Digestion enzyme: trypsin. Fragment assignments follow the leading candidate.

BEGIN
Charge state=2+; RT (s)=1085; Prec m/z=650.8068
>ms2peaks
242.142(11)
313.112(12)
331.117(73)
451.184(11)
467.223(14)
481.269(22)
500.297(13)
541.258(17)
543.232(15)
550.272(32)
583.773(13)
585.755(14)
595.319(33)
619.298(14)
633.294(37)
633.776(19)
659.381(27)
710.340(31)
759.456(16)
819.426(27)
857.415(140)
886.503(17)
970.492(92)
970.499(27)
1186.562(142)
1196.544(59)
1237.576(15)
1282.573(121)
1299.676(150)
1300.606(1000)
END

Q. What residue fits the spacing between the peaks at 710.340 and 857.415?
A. Observed 147.075, residue mass 147.068, matched to phenylalanine (F).

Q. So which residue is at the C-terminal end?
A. R (arginine).

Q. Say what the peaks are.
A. y3 at 467.22 | y4 at 595.32 | y5 at 710.34 | y6 at 857.42 | y7 at 970.50 | y8++ at 550.27 | y9 at 1186.56 | b3-H2O at 313.11 | p at 1300.61

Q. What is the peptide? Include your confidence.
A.
* NSELFDKYER (confidence 99%)

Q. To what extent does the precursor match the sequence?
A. With a calculated m/z of 650.8120, the error comes to -8.1 ppm.

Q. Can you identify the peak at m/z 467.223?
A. You are looking at y3 at m/z 467.223, which corresponds to the last 3 residues (YER), charge 1+.

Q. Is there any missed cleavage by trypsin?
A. Uncut after K7; total 1.

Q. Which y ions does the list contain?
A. y3, y4, y5, y6, y7, y8 and y9.